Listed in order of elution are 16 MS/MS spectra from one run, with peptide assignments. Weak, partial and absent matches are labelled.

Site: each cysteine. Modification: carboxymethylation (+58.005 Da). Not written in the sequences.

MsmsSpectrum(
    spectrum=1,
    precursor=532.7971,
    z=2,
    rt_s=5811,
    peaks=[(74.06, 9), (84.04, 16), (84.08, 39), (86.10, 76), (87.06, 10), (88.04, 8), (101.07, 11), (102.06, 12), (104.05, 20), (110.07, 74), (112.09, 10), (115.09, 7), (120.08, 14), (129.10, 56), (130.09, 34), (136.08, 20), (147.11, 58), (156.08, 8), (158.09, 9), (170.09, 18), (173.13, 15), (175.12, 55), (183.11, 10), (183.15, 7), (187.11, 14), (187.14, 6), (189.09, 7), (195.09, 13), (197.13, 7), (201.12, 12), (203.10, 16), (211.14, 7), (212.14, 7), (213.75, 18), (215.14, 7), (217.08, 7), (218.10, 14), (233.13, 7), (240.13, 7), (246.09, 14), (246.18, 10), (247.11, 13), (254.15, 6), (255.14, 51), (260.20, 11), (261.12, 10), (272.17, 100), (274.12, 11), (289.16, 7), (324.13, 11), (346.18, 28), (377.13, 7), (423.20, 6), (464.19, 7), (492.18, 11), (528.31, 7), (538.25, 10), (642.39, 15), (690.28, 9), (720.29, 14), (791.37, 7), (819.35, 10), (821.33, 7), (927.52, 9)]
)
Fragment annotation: y1 +R 175.12; y6 642.39; y9 +GEV 927.52; b2 +HG 195.09; b3 +E 324.13; b4 +V 423.20; y1-NH3 158.09; y5-NH3 528.31; imm. E-H2O 84.04; imm. L/I 86.10; imm. E 102.06; imm. H 110.07; imm. R-NH3 112.09
Best candidate: HGEVPVSLAR
P(correct): 0.60
Other candidates: another sequence or form, 0.40
Measured neutral mass: 1063.580 Da

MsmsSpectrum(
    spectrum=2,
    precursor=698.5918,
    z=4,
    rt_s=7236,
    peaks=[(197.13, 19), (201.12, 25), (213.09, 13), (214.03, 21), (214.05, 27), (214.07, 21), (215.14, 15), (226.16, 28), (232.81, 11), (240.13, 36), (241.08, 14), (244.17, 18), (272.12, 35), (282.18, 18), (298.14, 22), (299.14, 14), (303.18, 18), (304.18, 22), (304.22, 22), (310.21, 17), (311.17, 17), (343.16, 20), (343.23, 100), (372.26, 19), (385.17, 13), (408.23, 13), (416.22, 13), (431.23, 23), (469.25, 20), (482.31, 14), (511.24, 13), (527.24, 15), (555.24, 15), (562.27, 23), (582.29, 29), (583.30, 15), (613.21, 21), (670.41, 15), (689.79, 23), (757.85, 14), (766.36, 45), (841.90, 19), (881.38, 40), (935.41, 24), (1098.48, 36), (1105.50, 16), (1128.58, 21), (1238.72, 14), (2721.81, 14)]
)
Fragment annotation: y3 +PKK 372.26; y10 1128.58; y14^2 757.85; y16^2 +PA 841.90; b3 +AAE 272.12; b4 +A 343.16; b6 +PA 511.24; b7 +A 582.29
Best candidate: AAEAPAAPAESAAPAAGEEPSKEEGEPKK selected as M+1
P(correct): 0.90
PTMs: none
Formula: C118H188N32O46
Bonds covered: 8 of 28
From protein: Brain acid soluble protein 1 (BASP1, U3DDQ2)
Measured neutral mass: 2790.338 Da (M+1 peak)

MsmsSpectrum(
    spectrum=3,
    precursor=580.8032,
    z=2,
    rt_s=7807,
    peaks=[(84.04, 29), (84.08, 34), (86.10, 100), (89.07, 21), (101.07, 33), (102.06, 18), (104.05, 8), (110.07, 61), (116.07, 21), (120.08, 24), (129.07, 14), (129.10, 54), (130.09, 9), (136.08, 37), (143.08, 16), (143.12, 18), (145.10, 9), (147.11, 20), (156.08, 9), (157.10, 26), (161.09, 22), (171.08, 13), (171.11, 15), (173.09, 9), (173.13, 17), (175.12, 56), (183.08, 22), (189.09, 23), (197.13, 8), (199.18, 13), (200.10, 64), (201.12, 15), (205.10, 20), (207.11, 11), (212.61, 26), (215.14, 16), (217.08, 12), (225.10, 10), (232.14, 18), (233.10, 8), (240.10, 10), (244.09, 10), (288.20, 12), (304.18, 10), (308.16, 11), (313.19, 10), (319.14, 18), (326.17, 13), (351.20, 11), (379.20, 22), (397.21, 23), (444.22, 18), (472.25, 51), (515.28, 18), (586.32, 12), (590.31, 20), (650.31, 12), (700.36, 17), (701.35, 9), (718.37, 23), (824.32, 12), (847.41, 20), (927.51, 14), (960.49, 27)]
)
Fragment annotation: y1 +R 175.12; y2 +I 288.20; y6 590.31; y7 +Q 718.37; y8 +E 847.41; y9 +L 960.49; b2 +AQ 200.10; b3 +L 313.19; y7-NH3 701.35; b2-NH3 183.08; imm. E-H2O 84.04; imm. L/I 86.10; imm. Q 101.07; imm. E 102.06; imm. M 104.05
Best candidate: AQLEQGGMGIR selected as M+1
P(correct): 0.99
PTMs: none
Formula: C47H82N16O16S
Bonds covered: 6 of 10
Measured neutral mass: 1159.592 Da (M+1 peak)

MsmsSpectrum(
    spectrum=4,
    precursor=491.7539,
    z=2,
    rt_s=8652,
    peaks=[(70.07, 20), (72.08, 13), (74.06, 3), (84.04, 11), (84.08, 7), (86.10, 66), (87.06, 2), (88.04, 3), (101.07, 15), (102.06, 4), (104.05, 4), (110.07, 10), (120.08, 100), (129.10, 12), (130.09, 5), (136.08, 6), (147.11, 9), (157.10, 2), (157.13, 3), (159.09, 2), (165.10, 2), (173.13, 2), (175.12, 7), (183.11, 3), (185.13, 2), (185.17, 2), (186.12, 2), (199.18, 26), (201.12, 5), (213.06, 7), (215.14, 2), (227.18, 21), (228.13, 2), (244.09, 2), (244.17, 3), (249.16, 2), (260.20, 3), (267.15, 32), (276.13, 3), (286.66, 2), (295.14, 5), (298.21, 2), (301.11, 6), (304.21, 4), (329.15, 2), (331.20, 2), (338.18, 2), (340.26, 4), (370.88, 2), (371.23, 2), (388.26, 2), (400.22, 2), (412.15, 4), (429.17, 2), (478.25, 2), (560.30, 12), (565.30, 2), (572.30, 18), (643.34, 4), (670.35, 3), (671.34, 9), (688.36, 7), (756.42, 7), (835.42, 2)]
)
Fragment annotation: y1 +K 147.11; y2 +L 260.20; y3 +Q 388.26; y5 +GD 560.30; y6 +Q 688.36; y7 +F 835.42; b2 +FF 295.14; y1-H2O 129.10; y1-NH3 130.09; y3-NH3 371.23; y6-H2O 670.35; y6-NH3 671.34; a2 267.15; internal DQ 244.09; internal FQ 276.13; internal QGD 301.11; internal QGDQ 429.17; imm. Q-NH3 84.04; imm. K-NH3 84.08; imm. L/I 86.10; imm. D 88.04; imm. Q 101.07; imm. F 120.08
Best candidate: FFQGDQLK
P(correct): 0.90
PTMs: none
Formula: C46H67N11O13
Bonds covered: 6 of 7
Measured neutral mass: 981.493 Da

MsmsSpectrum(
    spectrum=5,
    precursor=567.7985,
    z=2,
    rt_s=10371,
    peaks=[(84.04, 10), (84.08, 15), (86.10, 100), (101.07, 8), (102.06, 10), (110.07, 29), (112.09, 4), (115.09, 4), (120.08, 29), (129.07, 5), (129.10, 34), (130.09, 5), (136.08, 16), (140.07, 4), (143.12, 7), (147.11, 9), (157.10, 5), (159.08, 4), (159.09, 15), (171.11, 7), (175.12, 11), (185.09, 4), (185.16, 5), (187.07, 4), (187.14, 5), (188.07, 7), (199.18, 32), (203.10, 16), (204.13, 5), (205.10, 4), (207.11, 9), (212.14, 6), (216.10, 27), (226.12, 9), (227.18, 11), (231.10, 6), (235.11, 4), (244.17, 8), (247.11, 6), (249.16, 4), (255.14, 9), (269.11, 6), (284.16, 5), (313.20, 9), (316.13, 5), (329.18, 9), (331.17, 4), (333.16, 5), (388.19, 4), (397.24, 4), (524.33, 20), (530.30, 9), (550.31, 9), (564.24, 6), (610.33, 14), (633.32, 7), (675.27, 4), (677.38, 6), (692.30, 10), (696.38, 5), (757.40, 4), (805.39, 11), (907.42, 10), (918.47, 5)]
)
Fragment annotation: y1 +K 147.11; y2 +G 204.13; y7 633.32; y9 +CL 907.42; b2 +II 227.18; b3 +C 388.19; y1-H2O 129.10; y1-NH3 130.09; a2 199.18; imm. K-NH3 84.08; imm. L/I 86.10
Best candidate: IICLGDSAVGK selected as M+1
P(correct): 0.70
Other candidates: another sequence or form, 0.30
Measured neutral mass: 1133.582 Da (M+1 peak)

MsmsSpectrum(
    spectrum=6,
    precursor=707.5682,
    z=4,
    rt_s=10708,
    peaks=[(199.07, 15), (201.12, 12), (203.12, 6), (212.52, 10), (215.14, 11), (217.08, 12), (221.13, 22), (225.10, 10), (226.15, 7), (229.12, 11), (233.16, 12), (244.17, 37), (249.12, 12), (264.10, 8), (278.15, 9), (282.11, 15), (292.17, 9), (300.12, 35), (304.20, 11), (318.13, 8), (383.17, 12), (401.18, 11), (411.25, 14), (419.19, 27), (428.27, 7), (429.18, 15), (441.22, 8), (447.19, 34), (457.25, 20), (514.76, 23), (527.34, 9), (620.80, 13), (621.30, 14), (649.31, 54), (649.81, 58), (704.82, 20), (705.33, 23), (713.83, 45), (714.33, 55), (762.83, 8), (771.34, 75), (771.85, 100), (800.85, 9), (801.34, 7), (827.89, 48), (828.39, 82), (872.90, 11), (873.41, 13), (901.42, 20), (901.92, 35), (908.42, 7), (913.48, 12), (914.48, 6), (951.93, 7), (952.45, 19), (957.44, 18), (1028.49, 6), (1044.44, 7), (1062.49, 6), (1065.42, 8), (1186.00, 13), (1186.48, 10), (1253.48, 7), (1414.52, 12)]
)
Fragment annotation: y3 +HER 441.22; y8 1065.42; y13^2 800.85; b2 +YK 292.17; b15-NH3^2 872.90; b15-NH3^2 13C 873.41
Best candidate: YKLDLEGN[+0.9840]EYPIHSTPNCHDHER selected as M+1
P(correct): 0.20
Other candidates: YKLDLEGNEYPIHSTPNCHDHER selected as M+2, 0.20; another sequence or form, 0.60
The 1 Da shift has two readings: isotope or deamidation.
Measured neutral mass: 2826.244 Da (M+1 peak)

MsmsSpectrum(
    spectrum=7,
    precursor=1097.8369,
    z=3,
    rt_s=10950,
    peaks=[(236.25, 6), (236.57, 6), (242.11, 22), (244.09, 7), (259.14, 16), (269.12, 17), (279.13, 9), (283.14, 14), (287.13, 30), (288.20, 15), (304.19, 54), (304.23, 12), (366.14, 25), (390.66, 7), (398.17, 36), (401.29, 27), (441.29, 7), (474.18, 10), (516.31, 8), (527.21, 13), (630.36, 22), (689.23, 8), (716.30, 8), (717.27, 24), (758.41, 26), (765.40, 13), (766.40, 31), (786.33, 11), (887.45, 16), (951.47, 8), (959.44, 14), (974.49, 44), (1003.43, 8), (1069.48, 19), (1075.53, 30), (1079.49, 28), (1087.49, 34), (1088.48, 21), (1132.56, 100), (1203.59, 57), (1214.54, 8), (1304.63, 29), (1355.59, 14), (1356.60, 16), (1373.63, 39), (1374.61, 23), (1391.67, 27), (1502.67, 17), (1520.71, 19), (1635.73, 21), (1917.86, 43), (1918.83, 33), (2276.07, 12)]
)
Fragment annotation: y2 +LR 288.20; y3 +I 401.29; y4 +D 516.31; y5 +N 630.36; y6 +Q 758.41; y7 +E 887.45; y8 +S 974.49; y9 +T 1075.53; y10 +G 1132.56; y11 +A 1203.59; y12 +T 1304.63; y13 +S 1391.67; y14 +E 1520.71; y15 +D 1635.73; y18 +PGQ 1917.86; y18^2 959.44; y28^2 1502.67; b4 287.13; b14 1373.63; b4-H2O 269.12; b14-H2O 1355.59; b14-NH3 1356.60; a4 259.14; internal GSP 242.11; internal DQ 244.09; internal PGQ 283.14; internal PGQD 398.17; internal PSSSD 474.18; internal PGQDE 527.21
Best candidate: AAGSPSSSDQDEKLPGQDESTAGTSEQNDILR selected as M+1
P(correct): 0.99
PTMs: none
Formula: C131H212N40O59
Bonds covered: 16 of 31
From protein: Proline rich coiled-coil 2C (PRRC2C, A0A5F4VYK3)
Measured neutral mass: 3290.489 Da (M+1 peak)

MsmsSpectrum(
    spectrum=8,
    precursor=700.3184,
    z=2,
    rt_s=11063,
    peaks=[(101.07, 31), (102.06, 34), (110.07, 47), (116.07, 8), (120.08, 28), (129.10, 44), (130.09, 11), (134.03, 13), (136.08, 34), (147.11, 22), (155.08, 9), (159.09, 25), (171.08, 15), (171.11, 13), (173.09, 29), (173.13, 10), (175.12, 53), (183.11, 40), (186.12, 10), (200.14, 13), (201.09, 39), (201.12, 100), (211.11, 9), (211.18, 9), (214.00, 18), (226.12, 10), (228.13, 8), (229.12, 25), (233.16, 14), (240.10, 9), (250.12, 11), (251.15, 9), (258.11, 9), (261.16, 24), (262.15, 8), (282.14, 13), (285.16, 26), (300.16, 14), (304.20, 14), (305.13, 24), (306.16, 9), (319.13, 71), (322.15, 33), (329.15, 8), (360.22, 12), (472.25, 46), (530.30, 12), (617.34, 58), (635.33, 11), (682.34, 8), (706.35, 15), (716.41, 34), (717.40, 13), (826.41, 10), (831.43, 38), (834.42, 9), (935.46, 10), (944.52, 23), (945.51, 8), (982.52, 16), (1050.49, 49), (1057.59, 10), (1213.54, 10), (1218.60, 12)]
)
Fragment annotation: y1 +R 175.12; y2 +M 306.16; y5 +SIE 635.33; y6 +A 706.35; y7 +Q 834.42; y9 +SE 1050.49; y10 +Y 1213.54; a2 322.15; imm. Q 101.07; imm. E 102.06; imm. Y 136.08; imm. W 159.09
Best candidate: WYSEQASIEMR
P(correct): 0.45
Other candidates: WYSEQASLEMR, 0.45
The sequence fits with Ile and with Leu.
Measured neutral mass: 1398.622 Da

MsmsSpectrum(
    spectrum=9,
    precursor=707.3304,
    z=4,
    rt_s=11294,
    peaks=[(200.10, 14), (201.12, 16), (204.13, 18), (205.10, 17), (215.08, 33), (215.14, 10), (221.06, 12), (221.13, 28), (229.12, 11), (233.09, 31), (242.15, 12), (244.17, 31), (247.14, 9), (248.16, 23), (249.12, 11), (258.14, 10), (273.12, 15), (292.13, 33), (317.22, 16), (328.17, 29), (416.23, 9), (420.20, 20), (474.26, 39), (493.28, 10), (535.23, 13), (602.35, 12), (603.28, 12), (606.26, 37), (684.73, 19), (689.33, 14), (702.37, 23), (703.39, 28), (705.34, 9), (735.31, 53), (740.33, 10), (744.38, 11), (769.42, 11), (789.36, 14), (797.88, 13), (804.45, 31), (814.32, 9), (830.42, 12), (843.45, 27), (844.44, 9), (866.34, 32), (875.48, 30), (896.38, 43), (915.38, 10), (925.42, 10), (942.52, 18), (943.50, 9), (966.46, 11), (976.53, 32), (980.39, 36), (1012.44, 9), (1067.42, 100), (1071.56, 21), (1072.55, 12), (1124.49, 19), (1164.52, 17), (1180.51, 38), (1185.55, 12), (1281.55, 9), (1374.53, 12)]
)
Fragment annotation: y2 +TK 248.16; y4 +PE 474.26; y5 +K 602.35; y6 +T 703.39; y7 +T 804.45; y8 +A 875.48; y9 +T 976.53; y4-NH3^2 229.12; y17-NH3^2 966.46
Best candidate: TSTGNVWMTHEEM[+15.9949]ESLTATTKPETK selected as M+1
P(correct): 0.45
Other candidates: TSTGNVWM[+15.9949]THEEMESLTATTKPETK selected as M+1, 0.40; another sequence or form, 0.15
The site of the modification is ambiguous.
From protein: Liprin-alpha-3 (PPFIA3, F7D921)
Measured neutral mass: 2825.292 Da (M+1 peak)

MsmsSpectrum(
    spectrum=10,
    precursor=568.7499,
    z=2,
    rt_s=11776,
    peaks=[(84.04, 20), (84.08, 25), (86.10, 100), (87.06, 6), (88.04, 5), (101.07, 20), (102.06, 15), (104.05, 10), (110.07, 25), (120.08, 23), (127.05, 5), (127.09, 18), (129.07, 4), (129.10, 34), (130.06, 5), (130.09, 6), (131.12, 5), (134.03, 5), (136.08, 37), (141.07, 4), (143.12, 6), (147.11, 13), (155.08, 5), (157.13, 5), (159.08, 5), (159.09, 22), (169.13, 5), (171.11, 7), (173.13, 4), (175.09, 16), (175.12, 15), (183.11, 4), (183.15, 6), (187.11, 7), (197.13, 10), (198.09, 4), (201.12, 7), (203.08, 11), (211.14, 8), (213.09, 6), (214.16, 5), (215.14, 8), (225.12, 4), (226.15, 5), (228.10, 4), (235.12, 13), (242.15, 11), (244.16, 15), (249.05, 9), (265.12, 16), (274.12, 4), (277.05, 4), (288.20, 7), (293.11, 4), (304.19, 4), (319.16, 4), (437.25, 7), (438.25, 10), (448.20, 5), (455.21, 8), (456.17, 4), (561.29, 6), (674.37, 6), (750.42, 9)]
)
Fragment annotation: y1 +K 147.11; y3 +GD 319.16; y4 +E 448.20; y5 +I 561.29; y6 +L 674.37; b2 +DC 277.05; y1-H2O 129.10; y1-NH3 130.09; a1 88.04; a2 249.05; imm. E-H2O 84.04; imm. K-NH3 84.08; imm. L/I 86.10; imm. E 102.06; imm. W 159.09
Best candidate: DCWLIEGDK
P(correct): 0.90
PTMs: only the fixed ones
Formula: C49H73N11O18S
Bonds covered: 6 of 8
Measured neutral mass: 1135.485 Da

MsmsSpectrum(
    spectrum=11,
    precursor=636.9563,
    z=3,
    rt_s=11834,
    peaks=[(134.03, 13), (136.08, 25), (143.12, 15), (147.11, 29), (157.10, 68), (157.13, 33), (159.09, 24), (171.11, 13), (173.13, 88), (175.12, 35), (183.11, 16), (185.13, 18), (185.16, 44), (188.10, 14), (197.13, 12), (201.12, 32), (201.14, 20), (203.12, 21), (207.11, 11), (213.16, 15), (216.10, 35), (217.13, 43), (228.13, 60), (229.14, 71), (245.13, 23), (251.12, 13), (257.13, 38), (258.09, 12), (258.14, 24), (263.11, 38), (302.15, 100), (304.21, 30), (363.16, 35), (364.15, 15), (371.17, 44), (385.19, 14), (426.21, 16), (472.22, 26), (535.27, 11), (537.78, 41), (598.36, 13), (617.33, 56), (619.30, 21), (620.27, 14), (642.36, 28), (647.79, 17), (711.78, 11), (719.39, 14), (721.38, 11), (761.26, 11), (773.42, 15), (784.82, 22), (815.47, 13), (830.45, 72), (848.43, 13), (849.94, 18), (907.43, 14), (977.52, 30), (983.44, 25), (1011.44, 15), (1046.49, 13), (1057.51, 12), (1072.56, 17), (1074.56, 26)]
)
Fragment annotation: y1 +K 147.11; y5 535.27; y7 +AL 719.39; y8 +E 848.43; y14^2 784.82; b2 +GV 157.10; b3 +A 228.13; y2-H2O 258.14
Best candidate: GVALFCGCGHEALTGTEK
P(correct): 0.90
PTMs: only the fixed ones
Formula: C80H125N21O29S2
Bonds covered: 7 of 17
Measured neutral mass: 1907.847 Da

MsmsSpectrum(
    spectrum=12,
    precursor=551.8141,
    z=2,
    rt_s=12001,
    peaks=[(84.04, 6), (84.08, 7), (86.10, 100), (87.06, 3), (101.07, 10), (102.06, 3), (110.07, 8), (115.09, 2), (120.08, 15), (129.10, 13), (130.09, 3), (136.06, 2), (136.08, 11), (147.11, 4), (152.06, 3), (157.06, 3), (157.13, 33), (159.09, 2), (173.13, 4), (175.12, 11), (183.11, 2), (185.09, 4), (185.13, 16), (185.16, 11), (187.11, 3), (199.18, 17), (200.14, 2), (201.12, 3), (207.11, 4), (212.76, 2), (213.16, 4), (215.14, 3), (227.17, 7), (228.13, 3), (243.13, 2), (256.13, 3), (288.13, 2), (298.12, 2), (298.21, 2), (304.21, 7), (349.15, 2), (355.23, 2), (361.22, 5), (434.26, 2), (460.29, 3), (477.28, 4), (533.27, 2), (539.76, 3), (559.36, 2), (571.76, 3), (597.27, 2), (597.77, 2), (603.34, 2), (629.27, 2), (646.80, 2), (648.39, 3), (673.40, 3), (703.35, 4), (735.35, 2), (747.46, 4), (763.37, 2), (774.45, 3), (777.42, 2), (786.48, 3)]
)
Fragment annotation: y1 +R 175.12; y4 +AIT 460.29; y5 +V 559.36; y6 +N 673.40; y7 +L 786.48; b2-H2O 298.12; a1 102.06; a2 288.13; imm. E-H2O 84.04; imm. L/I 86.10; imm. N 87.06; imm. W 159.09
Best candidate: EWLNVAITR selected as M+1
P(correct): 0.55
Other candidates: another sequence or form, 0.45
Measured neutral mass: 1101.614 Da (M+1 peak)

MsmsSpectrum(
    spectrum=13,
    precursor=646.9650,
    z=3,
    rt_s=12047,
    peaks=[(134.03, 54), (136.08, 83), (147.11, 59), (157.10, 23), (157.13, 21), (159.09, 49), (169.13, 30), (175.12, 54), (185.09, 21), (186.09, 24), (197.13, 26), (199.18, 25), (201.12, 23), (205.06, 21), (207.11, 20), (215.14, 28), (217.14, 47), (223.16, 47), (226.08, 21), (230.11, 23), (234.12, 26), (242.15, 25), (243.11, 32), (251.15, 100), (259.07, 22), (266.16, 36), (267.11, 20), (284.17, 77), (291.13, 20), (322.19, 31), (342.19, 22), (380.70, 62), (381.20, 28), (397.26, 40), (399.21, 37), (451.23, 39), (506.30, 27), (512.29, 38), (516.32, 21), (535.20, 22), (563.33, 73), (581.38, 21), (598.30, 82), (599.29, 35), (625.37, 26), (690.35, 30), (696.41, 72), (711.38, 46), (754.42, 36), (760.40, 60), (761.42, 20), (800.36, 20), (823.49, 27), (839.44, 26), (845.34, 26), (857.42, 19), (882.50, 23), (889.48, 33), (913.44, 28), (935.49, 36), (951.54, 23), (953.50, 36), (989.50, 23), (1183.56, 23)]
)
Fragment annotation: y1 +R 175.12; y4 +EVL 516.32; y6 +PM[+15.9949] 760.40; y6^2 380.70; y6-CH4SO 696.41; y7-CH4SO 857.42; imm. W 159.09
Best candidate: GTFVHSTWTCPM[+15.9949]EVLR selected as M+1
P(correct): 0.40
Other candidates: another sequence or form, 0.60
Measured neutral mass: 1937.873 Da (M+1 peak)

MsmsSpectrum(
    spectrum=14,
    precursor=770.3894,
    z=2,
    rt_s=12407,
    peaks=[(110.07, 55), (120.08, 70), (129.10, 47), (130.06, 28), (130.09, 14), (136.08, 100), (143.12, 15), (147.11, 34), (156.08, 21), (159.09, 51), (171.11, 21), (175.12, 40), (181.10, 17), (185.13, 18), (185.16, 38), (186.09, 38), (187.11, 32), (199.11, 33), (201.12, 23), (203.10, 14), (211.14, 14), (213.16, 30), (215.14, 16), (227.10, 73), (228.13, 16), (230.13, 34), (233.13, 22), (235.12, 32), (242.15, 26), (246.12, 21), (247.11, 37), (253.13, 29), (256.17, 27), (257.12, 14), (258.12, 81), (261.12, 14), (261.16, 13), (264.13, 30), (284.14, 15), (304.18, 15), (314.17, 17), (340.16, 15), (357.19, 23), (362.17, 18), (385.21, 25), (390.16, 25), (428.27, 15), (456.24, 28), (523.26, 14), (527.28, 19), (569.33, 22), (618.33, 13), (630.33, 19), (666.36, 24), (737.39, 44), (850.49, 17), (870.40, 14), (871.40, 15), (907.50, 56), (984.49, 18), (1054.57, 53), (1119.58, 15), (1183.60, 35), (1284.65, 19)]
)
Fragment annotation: -
Best candidate: unassigned
Measured neutral mass: 1538.764 Da

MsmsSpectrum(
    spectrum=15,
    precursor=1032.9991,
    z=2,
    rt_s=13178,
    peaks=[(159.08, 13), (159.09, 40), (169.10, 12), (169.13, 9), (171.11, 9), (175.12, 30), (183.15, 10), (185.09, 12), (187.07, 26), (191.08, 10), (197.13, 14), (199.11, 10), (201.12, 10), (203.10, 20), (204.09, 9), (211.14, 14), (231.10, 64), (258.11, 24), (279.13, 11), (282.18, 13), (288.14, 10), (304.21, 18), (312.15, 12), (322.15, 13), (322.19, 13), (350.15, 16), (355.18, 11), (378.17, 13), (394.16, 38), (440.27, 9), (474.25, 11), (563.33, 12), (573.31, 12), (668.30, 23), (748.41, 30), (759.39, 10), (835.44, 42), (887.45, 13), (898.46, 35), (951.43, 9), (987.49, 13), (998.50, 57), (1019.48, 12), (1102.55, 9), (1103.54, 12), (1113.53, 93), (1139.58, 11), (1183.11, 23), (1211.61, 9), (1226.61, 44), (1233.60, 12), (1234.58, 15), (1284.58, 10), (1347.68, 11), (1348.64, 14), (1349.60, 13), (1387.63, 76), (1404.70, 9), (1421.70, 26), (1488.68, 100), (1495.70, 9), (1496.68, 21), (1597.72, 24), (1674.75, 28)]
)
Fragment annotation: y1 +R 175.12; y5 573.31; y6 +W 759.39; y8 +GA 887.45; y10 +N[+0.9840]T 1103.54; y11 +M 1234.58; y12 +D 1349.60; y13 +F 1496.68; y14 +T 1597.72; b2 +IP 211.14; b3 +A 282.18; a2 183.15; imm. W 159.09
Best candidate: IPAWTFDMN[+0.9840]TGAWVNQGR
P(correct): 0.80
Other candidates: another sequence or form, 0.20
Measured neutral mass: 2063.984 Da

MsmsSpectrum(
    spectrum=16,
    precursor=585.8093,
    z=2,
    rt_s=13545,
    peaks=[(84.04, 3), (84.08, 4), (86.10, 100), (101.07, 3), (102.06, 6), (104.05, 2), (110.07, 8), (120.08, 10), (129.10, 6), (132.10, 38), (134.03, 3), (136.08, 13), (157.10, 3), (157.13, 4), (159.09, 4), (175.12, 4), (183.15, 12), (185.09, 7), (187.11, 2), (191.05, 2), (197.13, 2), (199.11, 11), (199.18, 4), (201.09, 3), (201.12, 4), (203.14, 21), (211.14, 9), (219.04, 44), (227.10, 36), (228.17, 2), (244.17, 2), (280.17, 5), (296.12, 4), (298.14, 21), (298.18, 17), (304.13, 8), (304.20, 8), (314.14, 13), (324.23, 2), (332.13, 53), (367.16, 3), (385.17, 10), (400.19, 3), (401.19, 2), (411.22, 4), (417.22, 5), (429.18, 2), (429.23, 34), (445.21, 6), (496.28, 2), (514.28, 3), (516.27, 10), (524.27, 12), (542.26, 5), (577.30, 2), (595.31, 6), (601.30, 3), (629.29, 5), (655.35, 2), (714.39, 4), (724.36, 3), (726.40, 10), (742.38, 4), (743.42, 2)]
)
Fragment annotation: y1 +L 132.10; y2 +A 203.14; y4 +PE 429.23; y5 +S 516.27; y7 +PI 726.40; b2 +CG 219.04; b3 +L 332.13; b4 +L 445.21; b5 +P 542.26; b6 +I 655.35; b7 +S 742.38; b7-H2O 724.36; a1 134.03; a2 191.05; a3 304.13; a4 417.22; a7 714.39; p-NH3^2 577.30; internal SP-CO 157.10; internal LP-CO 183.15; internal SP 185.09; internal PE-CO 199.11; internal EA 201.09; internal IS 201.12; internal LP 211.14; internal PE 227.10; internal PIS-H2O 280.17; internal SPE-H2O 296.12; internal PEA 298.14; internal PIS 298.18; internal SPE 314.14; internal LLP 324.23; internal SPEA 385.17; internal PISPE 524.27; internal PISPEA 595.31; imm. E-H2O 84.04; imm. L/I 86.10; imm. E 102.06
Best candidate: CGLLPISPEAL
P(correct): 0.99
PTMs: only the fixed ones
Formula: C52H87N11O17S
Bonds covered: 8 of 10
Measured neutral mass: 1169.604 Da

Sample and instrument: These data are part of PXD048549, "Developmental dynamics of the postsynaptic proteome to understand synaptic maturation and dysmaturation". The study covers Callithrix jacchus and Mus musculus. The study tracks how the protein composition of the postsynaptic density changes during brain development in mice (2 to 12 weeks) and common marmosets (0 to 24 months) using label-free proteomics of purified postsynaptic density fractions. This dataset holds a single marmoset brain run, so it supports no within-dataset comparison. Postsynaptic density purified by differential and sucrose gradient centrifugation; reduction, carboxymethylation, desalting, trypsin digestion; nano-LC C18 250 min gradient on Q Exactive HF-X, positive mode, top-10 data-dependent acquisition, label-free quantification. The sample: health: normal; time: adult; extract: postsynaptic density fraction. The proteins underwent trypsin digestion. Which instrument and fragmentation? Q Exactive HF-X and HCD.